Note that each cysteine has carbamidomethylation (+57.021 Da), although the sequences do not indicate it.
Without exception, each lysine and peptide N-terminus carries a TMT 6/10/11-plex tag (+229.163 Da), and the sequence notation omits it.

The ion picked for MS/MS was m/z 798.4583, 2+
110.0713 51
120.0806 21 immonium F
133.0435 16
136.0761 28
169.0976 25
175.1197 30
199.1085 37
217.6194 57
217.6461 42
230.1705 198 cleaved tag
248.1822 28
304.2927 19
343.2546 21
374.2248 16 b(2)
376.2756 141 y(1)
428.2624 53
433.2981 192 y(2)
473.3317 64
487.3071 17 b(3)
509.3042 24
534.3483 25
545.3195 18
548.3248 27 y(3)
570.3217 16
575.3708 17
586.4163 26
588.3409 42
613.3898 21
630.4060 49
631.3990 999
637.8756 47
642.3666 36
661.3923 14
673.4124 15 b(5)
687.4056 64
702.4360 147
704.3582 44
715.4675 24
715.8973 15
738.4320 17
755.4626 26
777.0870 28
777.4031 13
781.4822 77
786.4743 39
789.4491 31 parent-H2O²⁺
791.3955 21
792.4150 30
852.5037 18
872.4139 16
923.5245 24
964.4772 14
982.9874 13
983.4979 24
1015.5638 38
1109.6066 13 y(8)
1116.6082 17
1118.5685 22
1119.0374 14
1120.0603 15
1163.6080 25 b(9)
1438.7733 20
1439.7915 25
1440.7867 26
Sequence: GSISVFEVDGK
Est. probability: 90%
Chemical formula: C66[13C]8H120N14[15N]2O22
Calculated mass: 1594.8972 Da
Intensity explained: 21%
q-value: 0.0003
Measured neutral mass: 1594.902 Da
Residues the ladder does not order: G1-S2, S4-V5, F6-V8

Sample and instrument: The sample was sourced from Rattus norvegicus. The digesting enzyme was trypsin. Spectra were acquired by HCD fragmentation; the instrument was Q Exactive HF.